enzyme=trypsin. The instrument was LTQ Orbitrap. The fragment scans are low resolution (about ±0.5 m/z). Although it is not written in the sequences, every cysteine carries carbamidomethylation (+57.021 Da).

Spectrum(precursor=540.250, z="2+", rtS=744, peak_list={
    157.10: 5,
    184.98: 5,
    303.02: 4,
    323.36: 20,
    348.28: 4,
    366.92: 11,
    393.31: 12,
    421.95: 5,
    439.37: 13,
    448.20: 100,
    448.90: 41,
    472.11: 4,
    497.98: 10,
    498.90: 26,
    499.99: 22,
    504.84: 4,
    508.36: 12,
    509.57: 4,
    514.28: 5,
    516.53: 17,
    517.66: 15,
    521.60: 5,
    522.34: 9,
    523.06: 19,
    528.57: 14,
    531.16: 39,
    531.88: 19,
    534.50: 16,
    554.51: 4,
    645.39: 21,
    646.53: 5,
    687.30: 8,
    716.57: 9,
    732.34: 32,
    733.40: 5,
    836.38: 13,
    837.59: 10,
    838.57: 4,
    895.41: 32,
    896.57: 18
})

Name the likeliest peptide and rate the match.
AIYSHDMSR (very strong)

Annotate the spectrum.
y(5)++ 323.36 | b(3) 348.28 | y(6)++ 366.92 | y(3) 393.31 | y(7)-H2O++ 439.37 | y(7)++ 448.20 | y(8)++ 504.84 | y(4) 508.36 | p-H2O++ 531.16 | b(5)-H2O 554.51 | y(5) 645.39 | y(5) isotope 646.53 | b(6) 687.30 | y(6) 732.34 | y(6) isotope 733.40 | y(7) 895.41 | y(7) isotope 896.57